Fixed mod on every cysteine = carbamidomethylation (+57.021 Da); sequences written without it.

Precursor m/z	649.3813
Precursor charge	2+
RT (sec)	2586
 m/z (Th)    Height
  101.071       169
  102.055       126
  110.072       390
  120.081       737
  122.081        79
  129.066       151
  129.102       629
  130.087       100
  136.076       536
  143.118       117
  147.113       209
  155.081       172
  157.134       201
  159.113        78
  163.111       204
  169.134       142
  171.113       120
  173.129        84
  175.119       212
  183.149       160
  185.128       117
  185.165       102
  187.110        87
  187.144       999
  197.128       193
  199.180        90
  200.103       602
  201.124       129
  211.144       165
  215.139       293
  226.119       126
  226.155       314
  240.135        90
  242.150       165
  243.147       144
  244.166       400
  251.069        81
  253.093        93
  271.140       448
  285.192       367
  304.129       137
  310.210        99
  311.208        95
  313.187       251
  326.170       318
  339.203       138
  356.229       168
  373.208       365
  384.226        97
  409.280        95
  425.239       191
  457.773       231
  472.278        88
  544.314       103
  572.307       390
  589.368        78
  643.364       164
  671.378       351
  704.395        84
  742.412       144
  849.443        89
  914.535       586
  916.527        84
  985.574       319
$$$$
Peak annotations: y1 +K at 147.11 | y2 +P at 244.17 | y5 +VFV at 589.37 | y6 +D at 704.40 | y8 +PL at 914.54 | y8(2+) at 457.77 | y9 +A at 985.57 | b2 +AG at 129.07 | b3 +A at 200.10 | b4 +I at 313.19 | b5 +A at 384.23 | y1-H2O at 129.10 | y1-NH3 at 130.09 | y2-H2O at 226.16 | a2 at 101.07 | a4 at 285.19 | a5 at 356.23 | internal-GAI at 242.15 | internal-PLD at 326.17 | internal-PLDV at 425.24 | internal-PLDVF at 572.31 | internal-PLDVFV at 671.38 | immonium F at 120.08
Leading candidate: AGAIAPLDVFVPK
Probability correct: 99%
Modified residues: none
Formula: C62H100N14O16
Theoretical neutral mass: 1296.7442 Da
Error: +3.0 ppm
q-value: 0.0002
Observed mass: 1296.748 Da

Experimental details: The biological source of the sample is Pocillopora acuta. Sample details: material: whole larvae (pool of 10); time: stage 4 settler. Proteolysis was carried out with trypsin. Run on Q Exactive HF, fragmented with HCD.